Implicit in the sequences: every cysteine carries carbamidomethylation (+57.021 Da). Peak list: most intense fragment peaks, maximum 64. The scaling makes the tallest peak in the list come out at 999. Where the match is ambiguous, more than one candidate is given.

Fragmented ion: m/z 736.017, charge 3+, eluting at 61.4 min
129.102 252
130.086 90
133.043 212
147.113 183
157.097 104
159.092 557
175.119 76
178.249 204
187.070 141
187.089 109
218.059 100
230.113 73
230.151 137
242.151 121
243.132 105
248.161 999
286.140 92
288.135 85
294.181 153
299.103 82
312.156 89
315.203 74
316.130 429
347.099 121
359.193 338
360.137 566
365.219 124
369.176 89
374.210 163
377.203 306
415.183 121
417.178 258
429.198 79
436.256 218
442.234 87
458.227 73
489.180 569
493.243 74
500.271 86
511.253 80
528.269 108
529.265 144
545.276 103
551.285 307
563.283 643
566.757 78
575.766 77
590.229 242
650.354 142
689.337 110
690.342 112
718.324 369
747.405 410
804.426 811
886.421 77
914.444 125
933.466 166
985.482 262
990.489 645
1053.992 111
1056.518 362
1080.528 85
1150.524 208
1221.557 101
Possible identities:
  VGEELKEEAACGEGPVDAAFK [secure, 99%]
Molecular formula: C94H148N24O35S | Theoretical neutral mass: 2205.0260 Da | Intensity explained: 47% | Bond coverage: 18 of 20 | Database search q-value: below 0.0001 | Measured neutral mass: 2205.029 Da
Peak assignments:
a_2 129.102
y_1-NH3 130.086
immonium C(cam) 133.043
y_1 147.113
b_2 157.097
internal-GE 187.070
internal-CG 218.059
internal-EL 243.132
b_3 286.140
y_2 294.181
internal-PVD 312.156
y_3 365.219
internal-GPVD 369.176
y_7^2 374.210
b_4 415.183
internal-GEEL 429.198
y_4 436.256
y_9-H2O^2 458.227
b_9^2 493.243
a_5 500.271
b_5 528.269
y_5 551.285
y_11-H2O^2 566.757
y_11^2 575.766
y_6 650.354
y_7 747.405
y_8 804.426
b_8 914.444
y_9 933.466
b_9 985.482
y_10 990.489
y_20^2 1053.992
b_10 1056.518
y_11 1150.524
y_12 1221.557

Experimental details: This one is from Moorella thermoacetica ATCC 39073. Experimental condition: strain: ATCC 39073. Digestion of the proteins employed trypsin. The instrument was Orbitrap Fusion Lumos, and the fragmentation method was HCD.